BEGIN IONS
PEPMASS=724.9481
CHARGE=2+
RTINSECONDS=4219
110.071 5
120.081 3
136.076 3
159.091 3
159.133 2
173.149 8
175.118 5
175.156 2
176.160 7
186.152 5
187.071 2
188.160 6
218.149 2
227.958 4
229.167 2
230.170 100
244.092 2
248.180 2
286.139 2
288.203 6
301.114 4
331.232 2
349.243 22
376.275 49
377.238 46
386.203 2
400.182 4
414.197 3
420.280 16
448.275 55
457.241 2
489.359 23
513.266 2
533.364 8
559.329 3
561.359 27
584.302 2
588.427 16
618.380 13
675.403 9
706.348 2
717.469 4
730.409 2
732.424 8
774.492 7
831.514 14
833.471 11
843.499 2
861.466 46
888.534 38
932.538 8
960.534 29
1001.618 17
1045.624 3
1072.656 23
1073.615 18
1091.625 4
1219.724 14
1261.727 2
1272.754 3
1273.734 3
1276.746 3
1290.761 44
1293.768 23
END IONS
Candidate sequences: {"[+229.1629]-FALGGGEVIK[+229.1629]": 0.99}
Chemical formula: C62[13C]8H115N13[15N]2O17
Monoisotopic mass: 1447.8804 Da
Cleavages seen: 9 of 9
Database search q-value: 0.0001
Protein match: 39 kDa FK506-binding nuclear protein (Fkbp39, P54397)
Residues: 298-307
Protein's organism: Drosophila melanogaster
Measured neutral mass: 1447.882 Da
Residues the ladder does not order: none
Identified fragments: imm F 120.081 | internal GE 187.071 | whole tag 230.170 | internal GGE 244.092 | internal GEV 286.139 | internal GGGE 301.114 | a1 349.243 | y1 376.275 | b1 377.238 | a2 420.280 | b2 448.275 | y2 489.359 | a3 533.364 | b3 561.359 | y3 588.427 | b4 618.380 | b5 675.403 | y4 717.469 | b6 732.424 | y5 774.492 | y6 831.514 | a7 833.471 | b7 861.466 | y7 888.534 | a8 932.538 | b8 960.534 | y8 1001.618 | a9 1045.624 | y9 1072.656 | b9 1073.615

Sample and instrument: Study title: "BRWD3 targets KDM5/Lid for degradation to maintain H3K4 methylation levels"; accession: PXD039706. Species of origin: Drosophila melanogaster. The sample: material: embryos; time: 18-24 h after egg laying; extract: anti-HA immunoprecipitation; mixed conditions: BRWD3-HA IP and Oregon-R control IP, 3 replicates each. Peptides were generated by digestion with trypsin. Mass spectrometer: Orbitrap Fusion. Fragmentation method: HCD.